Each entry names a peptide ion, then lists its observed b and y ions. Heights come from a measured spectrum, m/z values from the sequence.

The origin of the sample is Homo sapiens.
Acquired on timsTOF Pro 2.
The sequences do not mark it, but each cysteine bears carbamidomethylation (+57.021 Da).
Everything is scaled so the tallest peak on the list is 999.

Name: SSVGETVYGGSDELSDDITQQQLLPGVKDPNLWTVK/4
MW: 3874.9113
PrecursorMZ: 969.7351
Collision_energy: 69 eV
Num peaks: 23
274.140 476 b3+
460.204 369 b5+
533.308 200 y4+
561.251 423 b6+
660.320 453 b7+
677.380 323 y12++
733.922 999 y13++
790.464 284 y14++
823.383 400 b8+
857.488 476 y7+
918.523 261 y16++
972.515 169 y8+
982.552 515 y17++
1024.458 353 b11+
1033.076 584 y18++
1089.618 377 y19++
1248.161 369 y22++
1268.528 254 b13+
1304.703 392 y23++
1353.753 277 y12+
1381.612 85 b14+
1466.837 69 y13+
1658.341 85 y30++

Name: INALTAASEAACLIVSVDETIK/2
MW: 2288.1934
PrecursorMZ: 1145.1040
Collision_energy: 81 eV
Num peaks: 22
228.134 559 b2+
299.171 749 b3+
412.255 107 b4+
490.287 785 y4+
584.340 844 b6+
605.314 939 y5+
655.377 262 b7+
704.383 500 y6+
742.409 619 b8+
791.415 999 y7+
871.452 333 b9+
890.483 333 y8+
942.489 761 b10+
1003.567 333 y9+
1013.526 678 b11+
1116.651 440 y10+
1276.682 642 y11+
1347.719 511 y12+
1418.756 642 y13+
1498.793 595 b15+
1634.831 619 y15+
1877.953 262 y18+

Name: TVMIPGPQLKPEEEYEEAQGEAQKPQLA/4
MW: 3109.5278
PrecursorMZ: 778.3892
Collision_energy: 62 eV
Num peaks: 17
201.123 999 b2+
332.164 636 b3+
428.250 595 y4+
535.285 347 y10++
556.345 801 y5+
684.404 462 y6+
699.847 660 y13++
755.441 339 y7+
884.484 371 y8+
941.505 561 y9+
1069.564 388 y10+
1140.601 83 y11+
1269.643 322 y12+
1285.125 347 y23++
1398.686 438 y13+
1420.750 190 b13+
1690.792 99 y15+

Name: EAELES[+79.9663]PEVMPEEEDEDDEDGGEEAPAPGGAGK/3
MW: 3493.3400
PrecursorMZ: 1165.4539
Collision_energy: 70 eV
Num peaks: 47
201.087 113 b2+
204.134 97 y2+
275.171 70 y3+
327.682 97 y8++
330.130 208 b3+
332.193 117 y4+
389.214 131 y5+
443.214 91 b4+
486.267 999 y6+
492.243 82 y11++
557.304 102 y7+
572.256 13 b5+
606.778 72 y14++
654.357 553 y8+
671.299 46 y15++
725.394 343 y9+
728.813 90 y16++
739.255 47 b6+
786.326 33 y17++
836.307 66 b7+
854.437 75 y10+
908.361 58 y19++
965.350 95 b8+
983.479 27 y11+
1037.404 57 y21++
1040.501 68 y12+
1064.418 122 b9+
1097.522 125 y13+
1150.452 137 y23++
1195.459 103 b10+
1212.549 120 y14+
1215.972 67 y24++
1265.506 96 y25++
1292.512 60 b11+
1330.027 50 y26++
1341.592 56 y15+
1378.554 70 y27++
1421.554 107 b12+
1456.619 75 y16+
1526.574 56 y29++
1550.597 27 b13+
1571.646 10 y17+
1679.639 52 b14+
1700.688 25 y18+
1794.666 54 b15+
1815.715 10 y19+
1923.709 64 b16+

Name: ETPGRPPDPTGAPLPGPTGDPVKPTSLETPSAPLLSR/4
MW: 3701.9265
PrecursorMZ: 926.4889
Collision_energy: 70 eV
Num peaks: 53
262.151 548 y2+
271.140 158 b5++
328.150 408 b3+
368.193 372 b7++
375.235 414 y3+
420.751 366 y8++
471.274 676 y9++
474.233 707 b9++
488.319 323 y4+
541.273 469 b5+
553.267 505 b11++
585.372 201 y5+
588.786 366 b12++
592.338 134 y11++
637.312 652 b13++
638.326 396 b6+
656.409 347 y6+
693.854 286 b14++
734.904 542 y14++
735.378 213 b7+
743.441 360 y7+
798.951 396 y15++
819.418 189 b17++
840.494 999 y8+
848.486 146 y16++
850.405 786 b8+
897.012 384 y17++
898.452 262 b19++
941.541 518 y9+
947.458 286 b9+
954.525 299 y18++
983.036 329 y19++
1033.560 384 y20++
1048.506 274 b10+
1070.584 140 y10+
1082.086 372 y21++
1105.527 134 b11+
1110.597 384 y22++
1159.124 603 y23++
1176.564 810 b12+
1183.668 225 y11+
1215.666 402 y24++
1264.192 360 y25++
1270.700 280 y12+
1317.182 268 b27++
1371.748 55 y13+
1378.745 55 y28++
1386.701 134 b14+
1468.801 286 y14+
1540.775 268 b16+
1596.896 128 y15+
1793.017 323 y17+
1910.924 244 b20+